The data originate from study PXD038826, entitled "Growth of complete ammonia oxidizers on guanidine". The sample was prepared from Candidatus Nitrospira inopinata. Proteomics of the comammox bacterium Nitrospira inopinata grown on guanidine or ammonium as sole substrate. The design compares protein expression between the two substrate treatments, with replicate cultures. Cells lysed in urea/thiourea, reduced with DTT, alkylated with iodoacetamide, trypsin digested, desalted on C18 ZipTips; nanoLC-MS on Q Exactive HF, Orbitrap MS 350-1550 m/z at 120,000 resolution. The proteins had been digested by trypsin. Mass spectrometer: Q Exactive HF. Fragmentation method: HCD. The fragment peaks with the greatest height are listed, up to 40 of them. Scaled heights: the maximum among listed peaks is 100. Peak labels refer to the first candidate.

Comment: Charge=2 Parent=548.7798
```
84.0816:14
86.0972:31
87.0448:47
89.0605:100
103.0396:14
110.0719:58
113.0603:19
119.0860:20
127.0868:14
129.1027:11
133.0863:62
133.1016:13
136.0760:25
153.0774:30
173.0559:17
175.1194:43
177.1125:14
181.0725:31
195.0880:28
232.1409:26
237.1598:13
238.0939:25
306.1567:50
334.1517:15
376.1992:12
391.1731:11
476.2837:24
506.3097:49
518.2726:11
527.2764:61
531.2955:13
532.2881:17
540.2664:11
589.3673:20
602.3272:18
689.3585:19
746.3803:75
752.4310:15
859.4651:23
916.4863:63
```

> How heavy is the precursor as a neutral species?
In daltons, 1095.545, from (m/z − 1.00728) × 2.

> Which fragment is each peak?
y1+ 175.1194, y2+ 232.1409, y6+ 602.3272, y7+ 689.3585, y8+ 746.3803, y9+ 859.4651, y10+ 916.4863, b1+ 181.0725, b2+ 238.0939, a1+ 153.0774, precursor-NH3++ 540.2664, imm L/I 86.0972, imm H 110.0719

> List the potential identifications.
[Carbamyl]-HGLGSAAVEGR
Match confidence: 90%
Runners-up: none close

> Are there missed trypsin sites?
None.

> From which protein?
Kelch repeat type 1-containing protein (NITINOP_2079, A0A0S4KX81), residues 314 to 324.